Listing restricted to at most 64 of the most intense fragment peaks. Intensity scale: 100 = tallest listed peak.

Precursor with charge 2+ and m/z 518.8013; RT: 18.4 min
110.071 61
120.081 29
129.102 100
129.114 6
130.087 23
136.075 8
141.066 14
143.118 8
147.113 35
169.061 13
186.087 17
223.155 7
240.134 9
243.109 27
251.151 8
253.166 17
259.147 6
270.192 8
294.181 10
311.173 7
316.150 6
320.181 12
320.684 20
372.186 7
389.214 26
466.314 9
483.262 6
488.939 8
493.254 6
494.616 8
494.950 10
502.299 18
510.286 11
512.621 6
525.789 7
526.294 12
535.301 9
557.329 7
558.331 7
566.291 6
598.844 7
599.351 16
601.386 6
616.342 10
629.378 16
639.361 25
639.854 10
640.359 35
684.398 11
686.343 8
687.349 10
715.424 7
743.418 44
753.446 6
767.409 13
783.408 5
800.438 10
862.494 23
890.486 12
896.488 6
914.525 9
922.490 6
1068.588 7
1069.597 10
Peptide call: IRPVYNFK - 0.99
Calculated mass: 1035.5866 Da
Matched intensity: 40%
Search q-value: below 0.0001
Neutral mass: 1035.588 Da
Fragment matches:
| m/z | ion |
|---|---|
| 120.08 | imm. F |
| 129.10 | y1-H2O |
| 129.11 | imm. R |
| 130.09 | y1-NH3 |
| 136.08 | imm. Y |
| 147.11 | y1 |
| 253.17 | b2-NH3 |
| 270.19 | b2 |
| 294.18 | y2 |
| 466.31 | b4 |
| 510.29 | precursor-NH3 2+ |
| 629.38 | b5 |
| 715.42 | a6 |
| 743.42 | b6 |
| 767.41 | y6 |
| 862.49 | a7 |
| 890.49 | b7 |
Likely also present: ANGLKSDLIHINQK [z=3] - b2 186.09, b3 243.11, y3 389.21, y4 502.30, y5 639.36, b7 686.34

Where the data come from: Sample: Akkermansia muciniphila ATCC BAA-835. Sample details: strain: MucT (ATCC BAA-835); material: cells; medium: basal medium; treatment: vehicle control; time: 12 h. The protease here was trypsin. Recorded with HCD fragmentation (instrument: Orbitrap Exploris 480).